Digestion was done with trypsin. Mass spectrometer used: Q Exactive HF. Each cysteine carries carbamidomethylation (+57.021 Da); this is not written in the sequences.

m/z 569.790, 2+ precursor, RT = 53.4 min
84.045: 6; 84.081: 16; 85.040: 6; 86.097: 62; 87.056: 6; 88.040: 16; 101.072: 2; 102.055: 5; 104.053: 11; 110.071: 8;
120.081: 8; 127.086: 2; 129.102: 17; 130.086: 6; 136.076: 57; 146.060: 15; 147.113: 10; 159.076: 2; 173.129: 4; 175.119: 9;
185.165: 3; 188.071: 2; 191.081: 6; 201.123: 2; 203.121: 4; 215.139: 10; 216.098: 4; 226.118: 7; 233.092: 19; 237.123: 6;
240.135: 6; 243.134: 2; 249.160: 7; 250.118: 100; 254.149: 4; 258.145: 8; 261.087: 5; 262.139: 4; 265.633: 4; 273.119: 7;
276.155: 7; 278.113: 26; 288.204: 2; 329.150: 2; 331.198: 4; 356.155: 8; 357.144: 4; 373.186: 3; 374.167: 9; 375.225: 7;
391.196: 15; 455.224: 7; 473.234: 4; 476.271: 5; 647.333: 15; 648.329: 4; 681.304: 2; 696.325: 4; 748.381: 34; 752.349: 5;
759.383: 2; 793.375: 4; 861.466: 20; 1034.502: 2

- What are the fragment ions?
  84.045 immonium E-H2O, 84.081 immonium K-NH3, 86.097 immonium L/I, 87.056 a1+, 102.055 immonium E, 129.102 y1-H2O+, 130.086 y1-NH3+, 136.076 immonium Y, 147.113 y1+, 159.076 int(TG), 173.129 int(TV-CO), 201.123 int(TV), 215.139 int(IT), 216.098 int(NT), 250.118 a2+, 258.145 y2-H2O+, 261.087 b2-NH3+, 273.119 int(TGN), 276.155 y2+, 278.113 b2+, 373.186 b3-H2O+, 374.167 b3-NH3+, 375.225 y3+, 391.196 b3+, 476.271 y4+, 647.333 y6+, 748.381 y7+, 861.466 y8+

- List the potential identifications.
  NYITGNTVEK
Confidence: firm

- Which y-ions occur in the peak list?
  y1, y2, y3, y4, y6, y7 and y8.

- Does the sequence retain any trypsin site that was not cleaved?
  Missed sites: 0.